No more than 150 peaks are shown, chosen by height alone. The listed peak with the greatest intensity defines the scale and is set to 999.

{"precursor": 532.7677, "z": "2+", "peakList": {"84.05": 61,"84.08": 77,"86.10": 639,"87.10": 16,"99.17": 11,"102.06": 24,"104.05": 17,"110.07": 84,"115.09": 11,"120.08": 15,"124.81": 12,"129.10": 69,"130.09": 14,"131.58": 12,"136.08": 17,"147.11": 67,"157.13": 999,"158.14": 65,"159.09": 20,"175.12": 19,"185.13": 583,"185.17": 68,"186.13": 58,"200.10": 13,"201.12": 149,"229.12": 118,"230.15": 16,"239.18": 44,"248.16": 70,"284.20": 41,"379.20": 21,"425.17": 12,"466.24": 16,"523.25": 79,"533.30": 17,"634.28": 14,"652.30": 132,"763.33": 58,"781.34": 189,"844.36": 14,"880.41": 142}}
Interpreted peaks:
ion	m/z
y1+	147.11
y2+	248.16
y3+	379.20
y4+	466.24
y5+	523.25
y6+	652.30
y7+	781.34
y8+	880.41
b2+	185.13
b3+	284.20
y1-H2O+	129.10
y1-NH3+	130.09
y2-H2O+	230.15
y6-H2O+	634.28
y7-H2O+	763.33
a2+	157.13
VE-CO internal	201.12
VE internal	229.12
immonium E-H2O	84.05
immonium K-NH3	84.08
immonium L/I	86.10
immonium E	102.06
immonium M	104.05
immonium L/I M+1	87.10
a2+ M+1	158.14
b2+ M+1	186.13
Sequence: ALVEEGSMTK
Confidence: very strong
Modified residues: none
Calculated mass: 1063.5220 Da
Precursor mass error: -1.0 ppm
Intensity explained: 91%
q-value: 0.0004
Protein match: Acetyl-CoA hydrolase (SMACR_09176, A0A8S8ZFY2)
Precursor neutral mass: 1063.521 Da
Order not shown by the fragments: A1-L2

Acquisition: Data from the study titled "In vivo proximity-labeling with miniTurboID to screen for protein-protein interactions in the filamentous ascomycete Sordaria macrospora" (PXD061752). Material from Sordaria macrospora was analysed. Experimental condition: material: mycelium, biotin affinity-enriched proteins; medium: Biomalt maize medium. The proteins were cleaved with trypsin. The instrument in this experiment was Q Exactive HF. Processing: isotope clusters collapsed and converted to charge 1; other peaks left as measured.